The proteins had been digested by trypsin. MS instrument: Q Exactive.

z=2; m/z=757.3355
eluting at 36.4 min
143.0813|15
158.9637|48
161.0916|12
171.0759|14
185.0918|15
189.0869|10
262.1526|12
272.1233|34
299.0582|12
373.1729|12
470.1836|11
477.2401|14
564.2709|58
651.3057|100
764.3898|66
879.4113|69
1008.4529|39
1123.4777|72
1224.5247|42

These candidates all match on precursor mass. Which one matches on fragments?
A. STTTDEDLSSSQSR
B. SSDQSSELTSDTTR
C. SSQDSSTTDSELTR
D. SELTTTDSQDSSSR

Choose A, STTTDEDLSSSQSR. Count the b and y ions that match: 10 for A, 0 for B, 0 for C and 1 for D.

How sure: very high, 99%
Ion assignments:
y2 262.1526
y4 477.2401
y5 564.2709
y6 651.3057
y7 764.3898
y8 879.4113
y9 1008.4529
y10 1123.4777
y11 1224.5247
b2 189.0869
b2-H2O 171.0759
b3-H2O 272.1233
b4-H2O 373.1729
a2 161.0916